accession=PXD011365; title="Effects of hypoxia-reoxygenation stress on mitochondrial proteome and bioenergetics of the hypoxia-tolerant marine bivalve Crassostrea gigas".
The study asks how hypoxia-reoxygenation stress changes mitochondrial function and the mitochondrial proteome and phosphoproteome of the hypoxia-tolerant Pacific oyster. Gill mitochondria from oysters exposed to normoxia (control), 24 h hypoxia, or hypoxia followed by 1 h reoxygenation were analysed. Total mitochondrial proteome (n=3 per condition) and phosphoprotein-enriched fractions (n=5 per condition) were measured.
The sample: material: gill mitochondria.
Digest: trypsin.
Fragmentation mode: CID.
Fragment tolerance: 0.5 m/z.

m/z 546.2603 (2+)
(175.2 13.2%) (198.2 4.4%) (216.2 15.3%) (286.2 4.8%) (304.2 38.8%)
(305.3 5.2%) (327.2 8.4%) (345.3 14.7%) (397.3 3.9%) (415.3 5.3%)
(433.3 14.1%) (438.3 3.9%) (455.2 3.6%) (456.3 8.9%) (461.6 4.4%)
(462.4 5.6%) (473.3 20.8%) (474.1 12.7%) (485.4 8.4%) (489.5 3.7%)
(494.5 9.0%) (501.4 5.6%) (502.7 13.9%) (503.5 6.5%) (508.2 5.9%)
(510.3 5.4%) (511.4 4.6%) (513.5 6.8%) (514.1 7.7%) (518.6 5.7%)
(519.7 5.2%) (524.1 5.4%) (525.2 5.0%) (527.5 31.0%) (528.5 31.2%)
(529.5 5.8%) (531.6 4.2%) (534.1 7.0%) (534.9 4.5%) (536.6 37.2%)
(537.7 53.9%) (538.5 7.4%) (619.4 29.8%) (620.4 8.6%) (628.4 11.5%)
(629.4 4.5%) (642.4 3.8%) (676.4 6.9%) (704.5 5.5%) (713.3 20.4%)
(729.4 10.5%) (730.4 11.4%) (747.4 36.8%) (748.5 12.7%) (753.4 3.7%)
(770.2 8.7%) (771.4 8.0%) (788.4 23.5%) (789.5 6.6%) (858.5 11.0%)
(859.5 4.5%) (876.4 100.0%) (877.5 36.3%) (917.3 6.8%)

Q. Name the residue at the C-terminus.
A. R = arginine.

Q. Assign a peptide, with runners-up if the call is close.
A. SKEQWEER (confidence 99%)

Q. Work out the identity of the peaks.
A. 175.2 -> y1, 304.2 -> y2, 433.3 -> y3, 619.4 -> y4, 747.4 -> y5, 876.4 -> y6, 502.7 -> y7(2+), 216.2 -> b2, 345.3 -> b3, 473.3 -> b4, 788.4 -> b6, 917.3 -> b7, 286.2 -> y2-H2O, 415.3 -> y3-H2O, 729.4 -> y5-H2O, 730.4 -> y5-NH3, 858.5 -> y6-H2O, 198.2 -> b2-H2O, 327.2 -> b3-H2O, 455.2 -> b4-H2O, 456.3 -> b4-NH3, 642.4 -> b5-NH3, 537.7 -> p-H2O(2+), 620.4 -> y4+i, 748.5 -> y5+i, 789.5 -> b6+i, 877.5 -> y6+i

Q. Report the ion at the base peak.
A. Ion: y6. m/z: 876.4. Corresponds to the last 6 residues (EQWEER), charge 1+.

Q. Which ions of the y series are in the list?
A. y1, y2, y3, y4, y5, y6 and y7.

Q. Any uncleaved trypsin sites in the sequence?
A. Number missed: 1, directly after K2.

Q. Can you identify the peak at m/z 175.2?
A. mz=175.2; ion=y1; description=the last residue (R), charge 1+